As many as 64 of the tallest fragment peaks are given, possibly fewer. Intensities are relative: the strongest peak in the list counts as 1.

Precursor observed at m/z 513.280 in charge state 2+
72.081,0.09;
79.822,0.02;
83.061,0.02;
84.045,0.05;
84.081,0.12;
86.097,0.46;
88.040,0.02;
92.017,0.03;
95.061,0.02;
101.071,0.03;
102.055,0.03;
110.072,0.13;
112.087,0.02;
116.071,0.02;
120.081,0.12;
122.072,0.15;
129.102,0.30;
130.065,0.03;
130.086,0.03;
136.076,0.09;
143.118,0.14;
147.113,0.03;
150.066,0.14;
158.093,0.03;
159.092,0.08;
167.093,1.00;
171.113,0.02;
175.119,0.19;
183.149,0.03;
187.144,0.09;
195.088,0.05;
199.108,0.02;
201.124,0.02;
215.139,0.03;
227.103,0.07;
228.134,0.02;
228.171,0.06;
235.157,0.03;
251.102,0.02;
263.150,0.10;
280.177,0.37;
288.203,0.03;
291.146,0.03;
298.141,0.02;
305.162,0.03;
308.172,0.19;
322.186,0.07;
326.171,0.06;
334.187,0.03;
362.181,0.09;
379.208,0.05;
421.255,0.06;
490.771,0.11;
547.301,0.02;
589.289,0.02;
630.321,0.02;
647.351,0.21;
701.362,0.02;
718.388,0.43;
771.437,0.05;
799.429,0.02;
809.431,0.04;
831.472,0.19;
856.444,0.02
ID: (cam)-HLAPEVFR (toss-up); alternatively H(cam)LAPEVFR (toss-up)
Positional isomers that this scan does not fully resolve.
Fragment assignments (first sequence):
| m/z | ion |
|---|---|
| 167.093 | a1 |
| 86.097 | imm(L/I) |
| 718.388 | y6 |
| 280.177 | a2 |
| 647.351 | y5 |
| 308.172 | b2 |
| 831.472 | y7 |
| 175.119 | y1 |
| 110.072 | imm(H) |
| 120.081 | imm(F) |
| 72.081 | imm(V) |
| 322.186 | y2 |
| 227.103 | internal-PE |
| 421.255 | y3 |
| 326.171 | internal-PEV |
| 195.088 | b1 |
| 84.045 | imm(E-H2O) |
| 379.208 | b3 |
| 305.162 | y2-NH3 |
| 158.093 | y1-NH3 |
| 102.055 | imm(E) |
| 701.362 | y6-NH3 |
| 630.321 | y5-NH3 |
| 199.108 | internal-PE-CO |
| 112.087 | imm(R-NH3) |
| 298.141 | internal-APE |

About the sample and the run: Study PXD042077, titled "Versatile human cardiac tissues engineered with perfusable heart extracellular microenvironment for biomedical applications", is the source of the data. Origin (species): Sus scrofa domesticus. The protease used was trypsin. Peptides were fragmented with HCD and the spectra were recorded on Q Exactive HF.